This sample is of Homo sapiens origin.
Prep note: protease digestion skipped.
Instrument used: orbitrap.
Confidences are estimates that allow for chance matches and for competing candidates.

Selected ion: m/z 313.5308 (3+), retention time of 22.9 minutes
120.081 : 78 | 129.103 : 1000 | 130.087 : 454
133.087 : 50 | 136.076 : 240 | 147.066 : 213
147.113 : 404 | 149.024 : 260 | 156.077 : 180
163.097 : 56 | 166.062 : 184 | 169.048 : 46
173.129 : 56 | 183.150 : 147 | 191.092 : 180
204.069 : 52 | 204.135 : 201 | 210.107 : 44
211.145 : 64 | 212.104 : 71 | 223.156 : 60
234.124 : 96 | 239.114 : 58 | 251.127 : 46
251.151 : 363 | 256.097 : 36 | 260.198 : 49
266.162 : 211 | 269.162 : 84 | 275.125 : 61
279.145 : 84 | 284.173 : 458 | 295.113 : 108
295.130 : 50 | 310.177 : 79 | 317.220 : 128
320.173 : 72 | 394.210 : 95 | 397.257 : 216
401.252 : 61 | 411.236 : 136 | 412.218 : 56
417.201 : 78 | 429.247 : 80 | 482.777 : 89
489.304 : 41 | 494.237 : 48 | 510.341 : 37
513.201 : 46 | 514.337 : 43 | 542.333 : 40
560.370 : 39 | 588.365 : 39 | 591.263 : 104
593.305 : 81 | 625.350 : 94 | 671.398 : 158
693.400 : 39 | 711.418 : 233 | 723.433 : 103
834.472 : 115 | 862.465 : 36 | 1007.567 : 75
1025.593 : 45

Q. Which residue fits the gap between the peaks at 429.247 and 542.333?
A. Observed 113.086, residue mass 113.084, matched to leucine or isoleucine (L/I).

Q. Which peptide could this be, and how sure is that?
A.
1. KVGGSIIHK [firm, 99%]

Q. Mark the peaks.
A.
129.103,y1-18
284.173,y2
130.087,y1-17
147.113,y1
711.418,y7
397.257,y3
266.162,y2-18
411.236,b5-18
429.247,b5
211.145,b2-17
401.252,a5
163.097,b4-17(2+)
412.218,b5-17
514.337,a6
542.333,b6
693.400,y7-18
510.341,y4

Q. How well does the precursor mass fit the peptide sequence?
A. The deviation from the calculated m/z of 313.5309 is -0.4 ppm.

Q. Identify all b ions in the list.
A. b5 and b6.

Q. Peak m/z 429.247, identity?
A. m/z 429.247 represents b5, namely the first 5 residues (KVGGS), charge 1+.

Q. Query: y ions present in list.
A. y1, y2, y3, y4 and y7.